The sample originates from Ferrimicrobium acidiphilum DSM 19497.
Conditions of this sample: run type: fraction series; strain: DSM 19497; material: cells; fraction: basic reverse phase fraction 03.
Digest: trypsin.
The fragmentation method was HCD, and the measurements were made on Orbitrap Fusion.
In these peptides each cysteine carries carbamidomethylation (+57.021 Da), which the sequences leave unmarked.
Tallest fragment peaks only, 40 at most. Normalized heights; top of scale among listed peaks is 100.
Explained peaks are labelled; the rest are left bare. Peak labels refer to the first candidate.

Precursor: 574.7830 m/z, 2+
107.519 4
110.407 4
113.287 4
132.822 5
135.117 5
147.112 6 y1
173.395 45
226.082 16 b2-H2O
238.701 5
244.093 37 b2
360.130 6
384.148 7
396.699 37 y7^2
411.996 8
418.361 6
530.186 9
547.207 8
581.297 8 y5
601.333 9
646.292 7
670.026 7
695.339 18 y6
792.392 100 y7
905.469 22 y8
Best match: ENLPNGDYVK
P(correct): 0.99
Modified residues: none | Calculated mass: 1147.5510 Da | Mass error: +0.4 ppm | Backbone bonds with an ion: 5 of 9 | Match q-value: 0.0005 | Source protein: DUF7507 domain-containing protein (FEAC_09300, A0A0D8FVB6)